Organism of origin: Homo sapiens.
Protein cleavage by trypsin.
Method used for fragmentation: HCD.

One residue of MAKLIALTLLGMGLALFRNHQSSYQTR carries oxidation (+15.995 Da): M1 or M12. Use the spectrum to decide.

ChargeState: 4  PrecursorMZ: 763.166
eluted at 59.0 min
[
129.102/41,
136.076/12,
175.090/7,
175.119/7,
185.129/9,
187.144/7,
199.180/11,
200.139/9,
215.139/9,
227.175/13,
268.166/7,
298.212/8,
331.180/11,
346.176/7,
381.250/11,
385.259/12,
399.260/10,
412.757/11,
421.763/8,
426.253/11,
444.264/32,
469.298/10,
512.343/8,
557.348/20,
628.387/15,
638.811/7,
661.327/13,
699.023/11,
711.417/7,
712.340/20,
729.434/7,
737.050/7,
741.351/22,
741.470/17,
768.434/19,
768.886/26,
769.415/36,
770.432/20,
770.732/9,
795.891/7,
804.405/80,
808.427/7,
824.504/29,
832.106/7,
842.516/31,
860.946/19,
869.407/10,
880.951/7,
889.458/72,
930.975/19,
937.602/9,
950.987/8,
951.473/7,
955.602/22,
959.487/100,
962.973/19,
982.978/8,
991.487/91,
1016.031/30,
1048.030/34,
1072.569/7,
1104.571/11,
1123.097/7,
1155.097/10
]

Result: site M12, MAKLIALTLLGM(ox)GLALFRNHQSSYQTR. For b4 at 444.264, y17(2+) at 991.487 and y18(2+) at 1048.030, M12 gives a match and placement on M1 gives none.

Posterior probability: 0.99
Fragment annotation: 136.076: imm Y, 175.090: a2, 175.119: y1, 185.129: IA internal, 187.144: LT-CO internal, 199.180: LI-CO internal, 200.139: AK internal, 215.139: LT internal, 227.175: LI internal, 298.212: LIA internal, 331.180: b3, 399.260: IALT internal, 412.757: b8-H2O(2+), 421.763: b8(2+), 426.253: b4-H2O, 444.264: b4, 469.298: b9-H2O(2+), 557.348: b5, 628.387: b6, 638.811: y10(2+), 661.327: y17(3+), 699.023: y18(3+), 712.340: y11(2+), 741.351: y6, 741.470: b7, 768.886: y12(2+), 770.432: b21(3+), 795.891: y13-NH3(2+), 804.405: y13(2+), 824.504: b8-H2O, 842.516: b8, 860.946: y14(2+), 869.407: y7, 880.951: y15-NH3(2+), 889.458: y15(2+), 930.975: y16-CH4SO(2+), 955.602: b9, 959.487: y17-CH4SO(2+), 962.973: y16(2+), 982.978: y17-NH3(2+), 991.487: y17(2+), 1016.031: y18-CH4SO(2+), 1048.030: y18(2+), 1072.569: y19-CH4SO(2+), 1104.571: y19(2+), 1123.097: y20-CH4SO(2+), 1155.097: y20(2+)